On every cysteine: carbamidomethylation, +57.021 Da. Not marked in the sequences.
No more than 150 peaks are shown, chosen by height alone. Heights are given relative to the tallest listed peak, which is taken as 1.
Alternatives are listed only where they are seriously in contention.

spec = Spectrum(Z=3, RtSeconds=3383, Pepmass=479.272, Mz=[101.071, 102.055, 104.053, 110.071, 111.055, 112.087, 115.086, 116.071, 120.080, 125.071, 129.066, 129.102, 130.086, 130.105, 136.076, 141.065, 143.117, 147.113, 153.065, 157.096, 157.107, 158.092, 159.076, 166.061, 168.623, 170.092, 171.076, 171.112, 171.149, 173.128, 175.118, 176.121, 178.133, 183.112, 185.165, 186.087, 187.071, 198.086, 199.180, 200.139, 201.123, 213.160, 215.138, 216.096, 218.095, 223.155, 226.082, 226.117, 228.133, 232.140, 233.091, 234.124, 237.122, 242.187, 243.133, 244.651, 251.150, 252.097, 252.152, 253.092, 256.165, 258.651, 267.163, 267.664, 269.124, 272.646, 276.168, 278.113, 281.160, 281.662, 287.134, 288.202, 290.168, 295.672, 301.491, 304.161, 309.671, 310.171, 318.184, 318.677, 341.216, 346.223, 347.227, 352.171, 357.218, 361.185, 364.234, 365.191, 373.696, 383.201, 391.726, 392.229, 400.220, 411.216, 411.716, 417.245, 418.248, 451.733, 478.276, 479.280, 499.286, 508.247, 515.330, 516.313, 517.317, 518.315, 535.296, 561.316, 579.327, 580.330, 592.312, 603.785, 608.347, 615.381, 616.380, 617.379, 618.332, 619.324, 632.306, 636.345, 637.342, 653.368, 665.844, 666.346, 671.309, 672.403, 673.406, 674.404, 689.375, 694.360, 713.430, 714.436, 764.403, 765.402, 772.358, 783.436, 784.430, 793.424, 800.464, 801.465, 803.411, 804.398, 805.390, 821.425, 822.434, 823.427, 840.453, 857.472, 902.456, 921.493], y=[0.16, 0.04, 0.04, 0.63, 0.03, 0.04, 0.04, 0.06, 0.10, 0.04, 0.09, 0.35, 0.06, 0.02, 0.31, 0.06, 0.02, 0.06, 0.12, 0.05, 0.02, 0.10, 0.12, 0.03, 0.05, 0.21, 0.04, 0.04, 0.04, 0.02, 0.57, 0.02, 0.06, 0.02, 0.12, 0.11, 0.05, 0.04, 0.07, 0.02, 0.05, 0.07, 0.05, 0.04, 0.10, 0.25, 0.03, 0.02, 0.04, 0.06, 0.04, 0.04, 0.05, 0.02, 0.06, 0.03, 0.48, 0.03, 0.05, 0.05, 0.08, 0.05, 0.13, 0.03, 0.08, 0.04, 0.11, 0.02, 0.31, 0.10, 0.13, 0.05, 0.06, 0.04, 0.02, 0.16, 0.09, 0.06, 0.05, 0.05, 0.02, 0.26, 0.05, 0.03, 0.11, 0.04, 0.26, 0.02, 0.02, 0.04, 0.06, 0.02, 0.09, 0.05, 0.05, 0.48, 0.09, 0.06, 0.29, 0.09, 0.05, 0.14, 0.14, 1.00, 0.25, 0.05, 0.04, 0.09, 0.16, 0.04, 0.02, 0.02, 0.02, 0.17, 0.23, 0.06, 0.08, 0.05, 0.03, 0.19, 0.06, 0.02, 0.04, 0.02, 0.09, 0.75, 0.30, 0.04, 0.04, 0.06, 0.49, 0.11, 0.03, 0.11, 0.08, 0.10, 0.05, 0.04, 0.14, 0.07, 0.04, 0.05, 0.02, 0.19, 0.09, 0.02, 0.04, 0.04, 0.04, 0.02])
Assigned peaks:
175.118 y1
304.161 y2
417.245 y3
516.313 y4
615.381 y5
672.403 y6
800.464 y7
251.150 b2
364.234 b3
579.327 b5
290.168 b5^2
636.345 b6
318.677 b6^2
764.403 b7
821.425 b8
411.216 b8^2
157.107 y1-H2O
158.092 y1-NH3
287.134 y2-NH3
400.220 y3-NH3
499.286 y4-NH3
783.436 y7-NH3
391.726 y7-H2O^2
840.453 y8-NH3
346.223 b3-H2O
561.316 b5-H2O
281.160 b5-H2O^2
618.332 b6-H2O
619.324 b6-NH3
309.671 b6-H2O^2
373.696 b7-H2O^2
803.411 b8-H2O
804.398 b8-NH3
223.155 a2
608.347 a6
129.102 internal-GV-CO
141.065 internal-TG-H2O
157.096 internal-GV
159.076 internal-TG
185.165 internal-VI-CO
186.087 internal-GQ
198.086 internal-NT-H2O
200.139 internal-LN-CO
213.160 internal-VI
215.138 internal-IE-CO
216.096 internal-NT
228.133 internal-LN
243.133 internal-IE
256.165 internal-GVV
341.216 internal-LLN
101.071 immonium Q
102.055 immonium E
110.071 immonium H
112.087 immonium R-NH3
130.105 internal-GV-CO iso1
176.121 y1 iso1
252.152 b2 iso1
281.662 b5-H2O^2 iso1
310.171 b6-H2O^2 iso1
347.227 b3-H2O iso1
392.229 y7-H2O^2 iso1
418.248 y3 iso1
517.317 y4 iso1
518.315 y4 iso2
580.330 b5 iso1
673.406 y6 iso1
674.404 y6 iso2
801.465 y7 iso1
822.434 b8 iso1
Hits:
1. HLLNTGQGVVIER, probability 99%
Elemental formula: C62H106N20O19; Intensity explained: 64%; Backbone bonds with an ion: 10 of 12; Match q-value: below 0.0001; Taxon: Mytilus edulis

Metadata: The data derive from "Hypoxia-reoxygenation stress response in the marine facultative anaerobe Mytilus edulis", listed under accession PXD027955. This one is from Mytilus edulis. The sample: material: digestive gland mitochondria; extract: phosphoprotein enrichment; treatment: hypoxia-reoxygenation (10 min anoxia, 15 min reoxygenation). The proteins had been digested by trypsin. Spectra from Q Exactive.